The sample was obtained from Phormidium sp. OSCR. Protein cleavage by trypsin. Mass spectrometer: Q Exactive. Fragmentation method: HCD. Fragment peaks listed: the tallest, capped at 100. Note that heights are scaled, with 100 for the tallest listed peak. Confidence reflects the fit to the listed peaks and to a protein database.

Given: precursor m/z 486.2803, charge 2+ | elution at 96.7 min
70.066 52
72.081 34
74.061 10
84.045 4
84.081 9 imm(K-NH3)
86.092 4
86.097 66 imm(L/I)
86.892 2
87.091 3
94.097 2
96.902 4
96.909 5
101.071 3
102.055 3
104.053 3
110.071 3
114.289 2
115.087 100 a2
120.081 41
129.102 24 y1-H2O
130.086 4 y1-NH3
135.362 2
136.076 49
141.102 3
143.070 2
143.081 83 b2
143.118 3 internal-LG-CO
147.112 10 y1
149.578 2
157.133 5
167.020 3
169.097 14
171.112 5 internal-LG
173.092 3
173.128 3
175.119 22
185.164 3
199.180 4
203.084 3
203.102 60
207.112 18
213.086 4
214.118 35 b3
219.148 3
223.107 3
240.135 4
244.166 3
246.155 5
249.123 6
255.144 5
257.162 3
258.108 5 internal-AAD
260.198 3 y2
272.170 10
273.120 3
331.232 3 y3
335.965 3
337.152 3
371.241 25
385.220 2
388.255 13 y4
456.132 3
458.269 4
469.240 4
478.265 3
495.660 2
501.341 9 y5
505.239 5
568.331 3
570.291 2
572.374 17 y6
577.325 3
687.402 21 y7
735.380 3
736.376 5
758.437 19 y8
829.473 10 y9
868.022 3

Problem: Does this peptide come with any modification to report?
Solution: Nope.

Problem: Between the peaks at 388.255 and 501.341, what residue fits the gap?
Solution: Delta = 113.086; match: leucine or isoleucine (L/I) (residue mass 113.084).

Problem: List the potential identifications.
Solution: AAAADALGALK
P(correct): 99%
Lower-ranked matches: none

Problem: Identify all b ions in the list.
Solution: b2 and b3.

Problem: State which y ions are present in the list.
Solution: y1, y2, y3, y4, y5, y6, y7, y8 and y9.

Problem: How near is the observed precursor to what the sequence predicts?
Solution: Theory gives m/z 486.2796; the error is then +1.3 ppm.

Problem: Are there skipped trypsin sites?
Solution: None.